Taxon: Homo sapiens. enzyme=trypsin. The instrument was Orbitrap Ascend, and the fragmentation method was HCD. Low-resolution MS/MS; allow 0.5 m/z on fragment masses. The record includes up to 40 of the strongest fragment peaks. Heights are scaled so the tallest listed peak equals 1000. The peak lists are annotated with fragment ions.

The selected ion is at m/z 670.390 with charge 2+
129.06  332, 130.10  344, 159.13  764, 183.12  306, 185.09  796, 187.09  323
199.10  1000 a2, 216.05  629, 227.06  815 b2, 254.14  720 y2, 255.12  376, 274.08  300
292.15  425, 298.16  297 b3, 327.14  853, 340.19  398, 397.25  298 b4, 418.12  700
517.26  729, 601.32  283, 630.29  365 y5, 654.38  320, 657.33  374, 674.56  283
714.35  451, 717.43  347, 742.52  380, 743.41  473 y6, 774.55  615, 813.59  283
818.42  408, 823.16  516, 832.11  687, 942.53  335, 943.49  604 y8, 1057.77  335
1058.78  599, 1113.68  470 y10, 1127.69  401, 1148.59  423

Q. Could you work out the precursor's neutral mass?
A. Multiplying (m/z − 1.00728) by 2 gives a neutral mass of 1338.765 Da.

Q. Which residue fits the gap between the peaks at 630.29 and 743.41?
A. Peak-to-peak difference 113.12; matches leucine or isoleucine (L/I), residue mass 113.08.

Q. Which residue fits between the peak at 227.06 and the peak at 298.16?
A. The residue mass of alanine (A) is 71.04, which matches the gap of 71.10.

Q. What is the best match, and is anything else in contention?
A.
1. LLAVSLLDC[+57.0215]TVK[+8.0142] (0.99)